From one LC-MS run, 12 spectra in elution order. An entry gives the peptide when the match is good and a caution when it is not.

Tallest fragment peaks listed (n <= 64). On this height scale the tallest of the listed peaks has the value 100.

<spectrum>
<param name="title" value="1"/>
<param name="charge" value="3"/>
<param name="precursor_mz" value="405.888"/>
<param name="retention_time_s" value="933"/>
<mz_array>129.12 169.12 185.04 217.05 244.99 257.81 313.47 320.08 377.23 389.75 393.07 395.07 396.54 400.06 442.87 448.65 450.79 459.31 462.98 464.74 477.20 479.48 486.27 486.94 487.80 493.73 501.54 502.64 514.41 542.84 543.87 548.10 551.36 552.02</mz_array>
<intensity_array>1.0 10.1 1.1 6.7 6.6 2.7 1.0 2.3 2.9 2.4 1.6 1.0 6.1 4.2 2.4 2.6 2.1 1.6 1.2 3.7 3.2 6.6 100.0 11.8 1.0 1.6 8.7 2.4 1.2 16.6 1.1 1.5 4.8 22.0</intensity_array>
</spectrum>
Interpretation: IMSLQEPNRK
P(correct): 70%
Observed mass: 1214.642 Da
Interpreted peaks: a2 (217.05) | b2 (244.99) | y7 2+ (442.87) | y8 2+ (486.27) | y9-H2O 2+ (542.84) | y9 2+ (552.02)

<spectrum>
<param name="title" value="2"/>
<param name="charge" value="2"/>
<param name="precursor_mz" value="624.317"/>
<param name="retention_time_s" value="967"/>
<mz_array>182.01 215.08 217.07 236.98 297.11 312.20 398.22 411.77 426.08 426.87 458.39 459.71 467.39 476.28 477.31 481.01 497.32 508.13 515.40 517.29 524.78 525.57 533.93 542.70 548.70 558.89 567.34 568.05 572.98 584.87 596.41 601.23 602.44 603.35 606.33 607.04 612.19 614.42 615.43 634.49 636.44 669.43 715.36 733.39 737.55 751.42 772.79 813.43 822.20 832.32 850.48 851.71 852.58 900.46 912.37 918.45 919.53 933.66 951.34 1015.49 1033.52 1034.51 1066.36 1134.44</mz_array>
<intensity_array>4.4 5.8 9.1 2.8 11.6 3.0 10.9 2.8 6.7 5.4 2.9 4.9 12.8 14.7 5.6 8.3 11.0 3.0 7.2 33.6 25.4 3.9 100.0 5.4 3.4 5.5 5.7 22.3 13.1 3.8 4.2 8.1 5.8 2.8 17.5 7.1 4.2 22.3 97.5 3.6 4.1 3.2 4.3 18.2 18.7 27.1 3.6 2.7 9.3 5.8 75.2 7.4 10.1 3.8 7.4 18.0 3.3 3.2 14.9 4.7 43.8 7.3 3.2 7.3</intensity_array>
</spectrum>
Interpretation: not identified
Observed mass: 1246.619 Da

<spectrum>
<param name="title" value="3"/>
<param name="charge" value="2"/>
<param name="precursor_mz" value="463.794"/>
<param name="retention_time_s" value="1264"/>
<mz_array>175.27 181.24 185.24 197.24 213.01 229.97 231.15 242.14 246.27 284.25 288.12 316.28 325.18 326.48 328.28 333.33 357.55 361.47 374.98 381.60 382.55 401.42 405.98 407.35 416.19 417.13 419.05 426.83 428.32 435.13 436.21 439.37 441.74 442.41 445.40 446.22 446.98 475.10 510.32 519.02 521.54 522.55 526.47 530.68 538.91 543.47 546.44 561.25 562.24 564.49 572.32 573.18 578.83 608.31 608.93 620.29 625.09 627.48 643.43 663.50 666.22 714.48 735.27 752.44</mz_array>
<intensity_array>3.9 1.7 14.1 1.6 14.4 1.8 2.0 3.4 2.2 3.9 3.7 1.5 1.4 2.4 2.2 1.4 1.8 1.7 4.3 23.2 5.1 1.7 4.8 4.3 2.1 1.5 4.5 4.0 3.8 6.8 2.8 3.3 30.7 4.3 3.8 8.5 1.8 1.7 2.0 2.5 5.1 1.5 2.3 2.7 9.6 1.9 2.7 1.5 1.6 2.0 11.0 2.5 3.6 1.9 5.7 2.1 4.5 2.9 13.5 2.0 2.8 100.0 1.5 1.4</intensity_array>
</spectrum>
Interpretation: IVAAGNLIR
P(correct): 90%
Observed mass: 925.573 Da
Interpreted peaks: y1 (175.27) | a2 (185.24) | b2 (213.01) | b3 (284.25) | y2 (288.12) | b6 (526.47) | y5 (572.32) | y5 M+1 (573.18) | y6 (643.43) | y7 (714.48)

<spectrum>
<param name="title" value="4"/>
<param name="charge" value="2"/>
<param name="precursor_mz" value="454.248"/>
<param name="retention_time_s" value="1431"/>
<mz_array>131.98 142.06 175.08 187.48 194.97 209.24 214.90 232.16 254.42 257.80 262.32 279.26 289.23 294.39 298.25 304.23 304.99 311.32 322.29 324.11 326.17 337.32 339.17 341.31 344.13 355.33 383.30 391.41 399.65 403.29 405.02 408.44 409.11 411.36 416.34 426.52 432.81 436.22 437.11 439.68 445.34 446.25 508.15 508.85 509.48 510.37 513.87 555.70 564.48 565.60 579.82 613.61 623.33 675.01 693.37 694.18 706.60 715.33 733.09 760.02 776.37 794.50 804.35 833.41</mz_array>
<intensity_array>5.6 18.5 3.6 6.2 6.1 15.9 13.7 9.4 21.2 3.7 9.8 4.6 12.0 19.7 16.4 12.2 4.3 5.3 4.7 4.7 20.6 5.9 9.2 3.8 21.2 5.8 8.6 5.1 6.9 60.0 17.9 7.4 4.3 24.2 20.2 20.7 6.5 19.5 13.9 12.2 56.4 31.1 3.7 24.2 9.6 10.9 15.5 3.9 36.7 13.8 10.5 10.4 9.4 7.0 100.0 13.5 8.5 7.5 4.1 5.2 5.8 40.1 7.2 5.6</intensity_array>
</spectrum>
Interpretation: ITELFER
P(correct): 70%
Observed mass: 906.481 Da
Interpreted peaks: y1 (175.08) | y2 (304.23) | b3-H2O (326.17) | b3 (344.13) | p-H2O 2+ (445.34) | y4 (564.48) | y4 M+1 (565.60) | y5 (693.37) | y5 M+1 (694.18) | b6-H2O (715.33) | y6-H2O (776.37) | y6 (794.50)

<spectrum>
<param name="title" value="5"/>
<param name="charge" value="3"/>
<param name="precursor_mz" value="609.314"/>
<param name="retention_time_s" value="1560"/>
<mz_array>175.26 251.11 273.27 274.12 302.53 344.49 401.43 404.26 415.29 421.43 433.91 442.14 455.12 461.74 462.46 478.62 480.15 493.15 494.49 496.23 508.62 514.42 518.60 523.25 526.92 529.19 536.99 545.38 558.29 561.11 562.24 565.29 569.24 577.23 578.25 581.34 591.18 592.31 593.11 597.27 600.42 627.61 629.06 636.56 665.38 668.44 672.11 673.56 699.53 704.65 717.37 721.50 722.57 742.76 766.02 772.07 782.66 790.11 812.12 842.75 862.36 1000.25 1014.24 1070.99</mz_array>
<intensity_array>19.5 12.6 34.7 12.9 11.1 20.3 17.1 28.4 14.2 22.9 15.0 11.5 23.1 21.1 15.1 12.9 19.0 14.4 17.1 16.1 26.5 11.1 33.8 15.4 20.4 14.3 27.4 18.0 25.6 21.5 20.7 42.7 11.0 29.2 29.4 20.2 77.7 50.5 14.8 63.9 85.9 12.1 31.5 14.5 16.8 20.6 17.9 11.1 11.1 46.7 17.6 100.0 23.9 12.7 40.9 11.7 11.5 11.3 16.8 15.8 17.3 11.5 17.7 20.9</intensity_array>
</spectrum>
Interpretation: unknown
Observed mass: 1824.920 Da

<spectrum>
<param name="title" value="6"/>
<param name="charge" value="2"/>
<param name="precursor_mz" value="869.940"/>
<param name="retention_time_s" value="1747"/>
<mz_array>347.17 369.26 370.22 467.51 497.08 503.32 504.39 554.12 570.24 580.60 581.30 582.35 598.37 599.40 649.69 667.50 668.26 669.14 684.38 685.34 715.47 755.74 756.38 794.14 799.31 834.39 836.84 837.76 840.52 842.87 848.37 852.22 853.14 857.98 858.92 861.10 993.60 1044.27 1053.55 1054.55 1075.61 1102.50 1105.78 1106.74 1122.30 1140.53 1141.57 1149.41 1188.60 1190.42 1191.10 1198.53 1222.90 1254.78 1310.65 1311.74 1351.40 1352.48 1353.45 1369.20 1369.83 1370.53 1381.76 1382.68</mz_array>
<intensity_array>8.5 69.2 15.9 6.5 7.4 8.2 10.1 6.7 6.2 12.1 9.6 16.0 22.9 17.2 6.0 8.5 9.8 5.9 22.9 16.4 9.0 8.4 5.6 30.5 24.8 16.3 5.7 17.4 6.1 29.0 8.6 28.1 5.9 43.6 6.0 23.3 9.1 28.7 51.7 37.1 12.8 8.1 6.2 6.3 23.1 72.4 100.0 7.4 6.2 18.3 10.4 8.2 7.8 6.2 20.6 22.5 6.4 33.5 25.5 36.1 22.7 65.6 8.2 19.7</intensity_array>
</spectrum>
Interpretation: none found
Observed mass: 1737.865 Da

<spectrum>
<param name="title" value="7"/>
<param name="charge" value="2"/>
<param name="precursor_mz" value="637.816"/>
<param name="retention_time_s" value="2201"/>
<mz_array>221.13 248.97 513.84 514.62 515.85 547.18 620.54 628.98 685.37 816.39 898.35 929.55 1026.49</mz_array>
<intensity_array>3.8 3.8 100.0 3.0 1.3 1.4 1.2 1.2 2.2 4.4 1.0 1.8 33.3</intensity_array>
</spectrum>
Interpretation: TFPIMNNFYK
P(correct): 90%
Observed mass: 1273.617 Da
Interpreted peaks: a2 (221.13) | b2 (248.97) | y8 2+ (513.84) | y5 (685.37) | y6 (816.39) | y8 (1026.49)

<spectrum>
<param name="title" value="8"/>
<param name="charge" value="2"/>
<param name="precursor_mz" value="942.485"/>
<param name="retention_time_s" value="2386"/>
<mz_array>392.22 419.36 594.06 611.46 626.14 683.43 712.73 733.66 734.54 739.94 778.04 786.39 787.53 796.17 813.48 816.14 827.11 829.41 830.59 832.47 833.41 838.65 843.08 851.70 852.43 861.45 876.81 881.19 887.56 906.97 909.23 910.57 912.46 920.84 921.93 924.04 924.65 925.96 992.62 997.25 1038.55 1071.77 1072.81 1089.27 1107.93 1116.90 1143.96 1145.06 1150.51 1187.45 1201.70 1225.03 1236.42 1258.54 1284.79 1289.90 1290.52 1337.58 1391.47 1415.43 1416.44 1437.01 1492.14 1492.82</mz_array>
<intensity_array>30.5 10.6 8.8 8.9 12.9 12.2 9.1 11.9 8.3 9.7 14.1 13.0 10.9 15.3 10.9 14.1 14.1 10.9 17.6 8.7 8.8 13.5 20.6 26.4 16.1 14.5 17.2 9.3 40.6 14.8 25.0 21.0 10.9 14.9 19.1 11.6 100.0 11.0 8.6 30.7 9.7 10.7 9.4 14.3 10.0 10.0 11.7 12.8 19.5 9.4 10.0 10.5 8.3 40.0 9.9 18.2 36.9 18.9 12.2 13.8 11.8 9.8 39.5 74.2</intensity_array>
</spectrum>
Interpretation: QALEALGGPC[Carbamidomethyl]PPVTTPYI
P(correct): 90%
Observed mass: 1882.955 Da
Interpreted peaks: y3 (392.22) | y5 (594.06) | b6 (626.14) | b7 (683.43) | y8 (887.56) | b10 (997.25) | y11 (1201.70) | y12 (1258.54) | b13 (1290.52) | b14 (1391.47) | b15 (1492.82)

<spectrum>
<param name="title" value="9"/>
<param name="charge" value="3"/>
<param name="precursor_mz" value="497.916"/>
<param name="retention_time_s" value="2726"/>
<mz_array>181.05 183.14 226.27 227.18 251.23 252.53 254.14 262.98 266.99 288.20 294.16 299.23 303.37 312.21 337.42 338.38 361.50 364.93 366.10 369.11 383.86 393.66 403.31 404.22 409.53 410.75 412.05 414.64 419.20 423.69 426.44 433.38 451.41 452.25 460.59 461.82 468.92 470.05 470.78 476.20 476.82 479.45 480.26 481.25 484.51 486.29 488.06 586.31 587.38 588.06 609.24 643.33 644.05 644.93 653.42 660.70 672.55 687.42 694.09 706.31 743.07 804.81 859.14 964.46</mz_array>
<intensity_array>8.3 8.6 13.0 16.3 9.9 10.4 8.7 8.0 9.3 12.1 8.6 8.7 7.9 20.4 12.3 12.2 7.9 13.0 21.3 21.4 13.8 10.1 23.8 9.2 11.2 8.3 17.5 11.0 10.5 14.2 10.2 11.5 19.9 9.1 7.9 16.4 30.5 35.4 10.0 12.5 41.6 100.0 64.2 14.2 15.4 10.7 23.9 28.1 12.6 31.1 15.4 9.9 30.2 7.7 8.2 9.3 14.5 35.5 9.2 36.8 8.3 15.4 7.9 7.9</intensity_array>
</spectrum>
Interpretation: ADDFDAAVDALLQK
P(correct): 90%
Observed mass: 1490.726 Da
Interpreted peaks: y7 2+ (393.66) | b8 2+ (403.31) | b9 2+ (460.59) | b12 2+ (609.24) | y12 2+ (653.42) | y6 (687.42) | b7 (706.31)

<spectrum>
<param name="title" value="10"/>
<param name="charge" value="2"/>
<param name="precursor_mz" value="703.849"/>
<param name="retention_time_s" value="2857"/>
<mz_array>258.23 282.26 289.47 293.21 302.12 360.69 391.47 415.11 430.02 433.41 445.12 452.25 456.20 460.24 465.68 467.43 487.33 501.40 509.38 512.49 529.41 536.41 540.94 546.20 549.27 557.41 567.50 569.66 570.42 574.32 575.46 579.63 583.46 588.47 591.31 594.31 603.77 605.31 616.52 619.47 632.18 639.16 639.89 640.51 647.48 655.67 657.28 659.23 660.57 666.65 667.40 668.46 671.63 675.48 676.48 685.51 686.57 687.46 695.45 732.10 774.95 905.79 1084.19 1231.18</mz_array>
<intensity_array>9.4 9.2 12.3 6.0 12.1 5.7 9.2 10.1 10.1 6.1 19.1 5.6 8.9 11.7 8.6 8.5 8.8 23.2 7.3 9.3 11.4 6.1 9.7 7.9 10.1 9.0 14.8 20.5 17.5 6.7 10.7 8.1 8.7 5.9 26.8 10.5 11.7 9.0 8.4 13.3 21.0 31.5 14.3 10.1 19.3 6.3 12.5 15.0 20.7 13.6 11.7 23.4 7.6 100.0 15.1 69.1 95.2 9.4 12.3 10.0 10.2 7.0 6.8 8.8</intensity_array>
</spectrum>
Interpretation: no reliable match
Observed mass: 1405.683 Da

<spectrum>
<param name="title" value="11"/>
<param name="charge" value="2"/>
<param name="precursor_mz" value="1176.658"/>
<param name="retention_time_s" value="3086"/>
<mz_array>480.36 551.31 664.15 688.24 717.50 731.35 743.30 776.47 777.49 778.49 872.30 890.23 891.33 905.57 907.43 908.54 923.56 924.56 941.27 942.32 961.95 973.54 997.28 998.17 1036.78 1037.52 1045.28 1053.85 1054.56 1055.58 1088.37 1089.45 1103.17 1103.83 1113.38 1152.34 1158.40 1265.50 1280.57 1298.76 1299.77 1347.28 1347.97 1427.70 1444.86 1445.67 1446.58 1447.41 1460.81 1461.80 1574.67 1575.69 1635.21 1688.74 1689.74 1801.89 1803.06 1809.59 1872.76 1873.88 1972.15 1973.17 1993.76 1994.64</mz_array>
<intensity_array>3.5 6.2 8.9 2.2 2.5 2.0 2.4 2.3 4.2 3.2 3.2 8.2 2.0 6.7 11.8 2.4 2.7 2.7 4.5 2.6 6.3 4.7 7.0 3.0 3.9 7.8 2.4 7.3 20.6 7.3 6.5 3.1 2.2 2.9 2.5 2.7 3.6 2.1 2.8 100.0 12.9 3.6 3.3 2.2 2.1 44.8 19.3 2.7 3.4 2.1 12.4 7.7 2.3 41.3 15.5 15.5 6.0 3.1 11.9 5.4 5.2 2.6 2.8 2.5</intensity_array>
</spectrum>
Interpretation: LPAVVAINEFPLDTEAELALVK
P(correct): 99%
Observed mass: 2351.301 Da
Interpreted peaks: b5 (480.36) | b6 (551.31) | b7 (664.15) | y7 (743.30) | y8 (872.30) | b9-NH3 (890.23) | b9-NH3 M+1 (891.33) | b9 (907.43) | b9 M+1 (908.54) | y9 (973.54) | b10-NH3 (1037.52) | b10 (1054.56) | b10 M+1 (1055.58) | y10 (1088.37) | y10 M+1 (1089.45) | y12-H2O (1280.57) | y12 (1298.76) | y12 M+1 (1299.77) | y13-H2O (1427.70) | y13 (1445.67) | y13 M+1 (1446.58) | y14 (1574.67) | y14 M+1 (1575.69) | y15 (1688.74) | y15 M+1 (1689.74) | y16 (1801.89) | y16 M+1 (1803.06) | y17 (1872.76) | y17 M+1 (1873.88) | y18 (1972.15) | y18 M+1 (1973.17) | b19 (1993.76) | b19 M+1 (1994.64)

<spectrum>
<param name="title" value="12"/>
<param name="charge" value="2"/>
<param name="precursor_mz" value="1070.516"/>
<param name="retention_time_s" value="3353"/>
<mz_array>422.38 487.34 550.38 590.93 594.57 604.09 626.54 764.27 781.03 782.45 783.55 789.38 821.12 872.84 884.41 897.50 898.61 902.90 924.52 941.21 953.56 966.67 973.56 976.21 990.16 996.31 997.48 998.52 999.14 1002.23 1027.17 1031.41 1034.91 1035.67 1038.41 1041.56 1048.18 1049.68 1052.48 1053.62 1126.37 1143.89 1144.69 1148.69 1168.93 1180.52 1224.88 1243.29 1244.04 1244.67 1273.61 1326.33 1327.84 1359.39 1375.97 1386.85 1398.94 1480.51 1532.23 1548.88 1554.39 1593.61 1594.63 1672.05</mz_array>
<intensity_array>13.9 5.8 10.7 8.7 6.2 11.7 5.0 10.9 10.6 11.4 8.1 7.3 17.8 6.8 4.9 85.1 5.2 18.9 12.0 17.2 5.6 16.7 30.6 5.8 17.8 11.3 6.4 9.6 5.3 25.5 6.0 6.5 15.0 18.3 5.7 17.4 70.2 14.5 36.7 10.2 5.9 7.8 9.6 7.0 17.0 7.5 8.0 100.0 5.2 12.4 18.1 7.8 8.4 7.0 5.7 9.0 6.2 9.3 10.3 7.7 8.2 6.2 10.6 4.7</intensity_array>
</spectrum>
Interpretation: GAEILEEAM[Oxidation]ALVDPDTFFR
P(correct): 70%
Observed mass: 2139.017 Da
Interpreted peaks: y10 2+ (590.93) | y13 2+ or y6-H2O (764.27) | y6 (782.45) | y7 (897.50) | y7 M+1 (898.61) | y8 (996.31) | y8 M+1 (997.48) | b10 (1031.41) | b11-H2O (1126.37) | b11 (1144.69) | y10 (1180.52) | b12 (1243.29) | y11 (1327.84)

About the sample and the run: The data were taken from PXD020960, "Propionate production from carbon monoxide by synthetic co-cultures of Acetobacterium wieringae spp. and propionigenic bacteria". Species listed for the study: Acetobacterium wieringae and Anaerotignum neopropionicum DSM 3847. Digestion enzyme: trypsin. Measured on LTQ Orbitrap (CID). Fragment masses are of low resolution, good to about 0.5 m/z.